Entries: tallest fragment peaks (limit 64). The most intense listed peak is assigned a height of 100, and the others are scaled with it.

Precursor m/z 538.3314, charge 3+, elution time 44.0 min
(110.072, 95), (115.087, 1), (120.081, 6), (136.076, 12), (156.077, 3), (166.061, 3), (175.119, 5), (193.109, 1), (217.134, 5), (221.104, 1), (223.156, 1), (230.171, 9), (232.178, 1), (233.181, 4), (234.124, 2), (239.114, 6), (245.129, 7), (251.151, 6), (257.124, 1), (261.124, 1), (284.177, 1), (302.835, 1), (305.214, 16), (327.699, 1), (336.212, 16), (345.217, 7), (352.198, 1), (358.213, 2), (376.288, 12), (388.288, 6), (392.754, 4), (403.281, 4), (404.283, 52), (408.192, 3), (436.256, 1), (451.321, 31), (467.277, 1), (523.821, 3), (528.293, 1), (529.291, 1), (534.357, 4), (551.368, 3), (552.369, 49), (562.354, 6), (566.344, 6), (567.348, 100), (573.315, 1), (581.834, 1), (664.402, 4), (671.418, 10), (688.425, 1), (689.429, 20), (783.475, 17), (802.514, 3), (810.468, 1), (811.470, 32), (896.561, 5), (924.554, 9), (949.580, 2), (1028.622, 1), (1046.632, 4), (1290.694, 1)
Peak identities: b(2) = 567.348, imm(H) = 110.072, b(1) = 404.283, y(2) = 552.369, b(4) = 811.470, y(1) = 451.321, y(3) = 689.429, a(4) = 783.475, tag ion = 305.214, y(3)-H2O^2+ = 336.212, imm(Y) = 136.076, a(1) = 376.288, y(3)-H2O = 671.418, b(5) = 924.554, y(3)^2+ = 345.217, internal-PF = 245.129, internal-HT = 239.114, imm(F) = 120.081, internal-LH = 251.151, internal-PF-CO = 217.134, a(5) = 896.561, y(2)-H2O = 534.357, y(4)-H2O^2+ = 392.754, b(3) = 664.402, y(6) = 1046.632, y(6)^2+ = 523.821, internal-YPF = 408.192, y(4) = 802.514, internal-PFL = 358.213, y(5) = 949.580, internal-LH-CO = 223.156, internal-YP = 261.124, y(6)-H2O = 1028.622, b(7)^2+ = 581.834, internal-LHT = 352.198, internal-HT-H2O = 221.104
Suggested sequence: (+304.21)-VYPFLHTK(+304.21)
Est. probability: 99%
Modifications: a TMTpro tag on the N-terminus and a TMTpro tag on K8; Monoisotopic mass: 1611.9634 Da; Mass error: +5.6 ppm; Share of listed intensity explained: 89%; Source protein: Transferrin receptor protein 2 (Tfr2, Q9JKX3); Taxon: Mus musculus; Precursor neutral mass: 1611.972 Da; Residues the ladder does not order: none

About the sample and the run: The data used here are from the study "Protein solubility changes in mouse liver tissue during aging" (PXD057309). Derived from Mus musculus. Liver fractions run on short gels, in-gel trypsin digestion, TMT 18-plex labelling, pooled, basic pH reverse-phase offline fractionation, nano C18 acidic LC-MS/MS (90 min) in data-dependent HCD mode. Experimental condition: run type: fraction series; material: liver; fraction: 15. The digestion used trypsin. MS/MS on Orbitrap Exploris 480, fragmentation by HCD.